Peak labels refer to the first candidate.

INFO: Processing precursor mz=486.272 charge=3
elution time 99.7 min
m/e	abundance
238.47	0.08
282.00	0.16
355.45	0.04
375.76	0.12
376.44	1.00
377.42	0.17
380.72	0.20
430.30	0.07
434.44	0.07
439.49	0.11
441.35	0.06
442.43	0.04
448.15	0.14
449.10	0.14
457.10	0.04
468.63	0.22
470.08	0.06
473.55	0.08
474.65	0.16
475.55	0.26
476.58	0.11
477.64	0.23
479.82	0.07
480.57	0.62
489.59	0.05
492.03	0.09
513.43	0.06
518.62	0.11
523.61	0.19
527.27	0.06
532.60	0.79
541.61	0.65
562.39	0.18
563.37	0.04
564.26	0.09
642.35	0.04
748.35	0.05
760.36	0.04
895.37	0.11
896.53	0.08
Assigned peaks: 376.44 = y(1) +K[TMT6plex], 475.55 = y(2) +V, 238.47 = y(2)(2+), 562.39 = y(3) +S, 282.00 = y(3)(2+), 355.45 = y(4)(2+) +F, 748.35 = b(6), 895.37 = b(7) +F, 492.03 = b(8)(2+) +S, 541.61 = b(9)(2+) +V, 439.49 = b(7)-H2O(2+), 532.60 = b(9)-H2O(2+), 448.15 = b(7)(2+) or y(6)-NH3(2+), 480.57 = p-H2O(3+), 377.42 = y(1) M+1, 563.37 = y(3) M+1, 896.53 = b(7) M+1
Suggested sequence: FRIEDSFSVK[TMT6plex]
Estimated probability: 0.55
Competing matches: none of these - 0.45

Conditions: The material is from Mus musculus. The study looks for cell-surface interaction partners of the glycan binding protein galectin-1 in mouse myoblasts, since these interactions influence myogenic differentiation. A proximity labeling (APEX) galectin-1 construct biotinylated nearby proteins, which were enriched on streptavidin and quantified by TMT-multiplexed LC-MS/MS. Conditions of this sample: strain: C2C12; material: myoblast cells; treatment: APEX-galectin-1 proximity labeling; extract: streptavidin enrichment of biotinylated proteins. The protease here was trypsin. The measurements used Orbitrap Fusion as the mass spectrometer and CID for fragmentation. MS2 resolution: low (0.5 m/z tolerance).